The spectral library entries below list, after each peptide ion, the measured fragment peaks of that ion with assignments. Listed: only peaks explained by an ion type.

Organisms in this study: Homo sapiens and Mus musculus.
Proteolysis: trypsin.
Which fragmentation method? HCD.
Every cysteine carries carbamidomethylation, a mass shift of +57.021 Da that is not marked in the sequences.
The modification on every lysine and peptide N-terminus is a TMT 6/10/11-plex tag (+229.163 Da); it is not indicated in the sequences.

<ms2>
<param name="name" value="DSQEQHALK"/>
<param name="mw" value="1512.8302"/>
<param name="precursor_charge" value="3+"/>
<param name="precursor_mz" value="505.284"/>
<mzs>110.071 209.102 230.169 345.197 349.231 376.275 432.230 469.215 477.728 489.359 499.611 513.241 532.292 560.286 560.394 661.334 689.329 697.455 789.390 817.386</mzs>
<intensities>0.603 0.076 1.000 0.105 0.163 0.563 0.125 0.084 0.245 0.756 0.066 0.061 0.052 0.270 0.752 0.145 0.517 0.152 0.155 0.613</intensities>
<ann>"Imm-H" "int(HA)" "cleaved tag" "b1+" "y4++" "y1+" "b2+" "b6-NH3++" "b6++" "y2+" "p-NH3+++" "b7++" "a3+" "b3+" "y3+" "a4+" "b4+" "y4+" "a5+" "b5+"</ann>
</ms2>
Certainty: 0.99

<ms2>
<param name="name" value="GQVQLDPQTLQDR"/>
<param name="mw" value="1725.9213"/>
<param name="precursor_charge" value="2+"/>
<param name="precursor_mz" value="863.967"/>
<mzs>112.087 158.092 175.119 226.118 230.170 242.150 259.197 273.119 287.192 290.146 309.155 327.167 341.146 387.256 401.179 415.250 418.205 440.249 486.324 514.319 531.286 568.310 614.383 632.335 642.377 683.337 727.467 755.459 839.437 840.420 853.459 854.961 855.454 857.446 870.487 955.454 972.472 1085.557 1095.593 1213.616 1312.679</mzs>
<intensities>0.012 0.022 0.213 0.059 0.136 0.014 0.024 0.013 0.083 0.027 0.041 0.054 0.011 0.103 0.027 0.209 0.021 0.019 0.103 0.111 0.013 0.017 0.040 0.020 0.191 0.035 0.026 0.075 0.041 0.058 0.038 0.013 0.032 1.000 0.583 0.011 0.028 0.019 0.022 0.027 0.029</intensities>
<ann>"Imm-R-NH3" "y1-NH3+" "y1+" "int(PQ)" "cleaved tag" "int(QL)" "a1+" "y2-NH3+" "b1+" "y2+" "int(PQT-H2O)" "int(PQT)" "int(DPQ)" "a2+" "y3-NH3+" "b2+" "y3+" "int(PQTL)" "a3+" "b3+" "y4+" "int(PQTLQ)" "a4+" "y5+" "b4+" "int(PQTLQD)" "a5+" "b5+" "y7-H2O+" "y7-NH3+" "b6-NH3+" "p-H2O++" "p-NH3++" "y7+" "b6+" "y8-NH3+" "y8+" "y9+" "b8+" "y10+" "y11+"</ann>
</ms2>
Certainty: 0.99

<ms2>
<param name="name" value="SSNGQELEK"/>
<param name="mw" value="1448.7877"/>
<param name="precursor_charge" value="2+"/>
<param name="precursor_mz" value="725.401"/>
<mzs>230.170 289.207 317.203 376.276 404.233 487.310 490.285 505.317 518.277 575.300 618.402 675.364 703.358 716.396 716.889 729.428 747.440 804.405 815.373 832.400 932.527 945.480 1074.528 1133.593</mzs>
<intensities>1.000 0.091 0.188 0.493 0.101 0.030 0.066 0.197 0.118 0.072 0.158 0.094 0.177 0.059 0.176 0.030 0.132 0.128 0.032 0.309 0.092 0.122 0.125 0.088</intensities>
<ann>"cleaved tag" "a1+" "b1+" "y1+" "b2+" "y2-H2O+" "a3+" "y2+" "b3+" "b4+" "y3+" "a5+" "b5+" "p-H2O++" "p-NH3++" "y4-H2O+" "y4+" "a6+" "b6-NH3+" "b6+" "y6+" "b7+" "b8+" "y8+"</ann>
</ms2>
Certainty: 0.99

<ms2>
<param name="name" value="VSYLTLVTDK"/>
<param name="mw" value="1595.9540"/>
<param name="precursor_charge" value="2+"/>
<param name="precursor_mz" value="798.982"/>
<mzs>136.075 230.169 301.243 329.238 376.275 416.269 491.301 551.338 579.333 592.350 691.418 692.413 775.454 789.980 793.465 804.502 888.531 905.550 906.547 1005.612 1018.625 1221.682 1268.726</mzs>
<intensities>0.082 1.000 0.231 0.223 0.628 0.182 0.085 0.095 0.263 0.213 0.131 0.216 0.066 0.082 0.241 0.099 0.087 0.159 0.217 0.121 0.085 0.093 0.152</intensities>
<ann>"Imm-Y" "cleaved tag" "a1+" "b1+" "y1+" "b2+" "y2+" "a3+" "b3+" "y3+" "y4+" "b4+" "b5-H2O+" "p-H2O++" "b5+" "y5+" "b6-H2O+" "y6+" "b6+" "b7+" "y7+" "b9+" "y9+"</ann>
</ms2>
Certainty: 0.99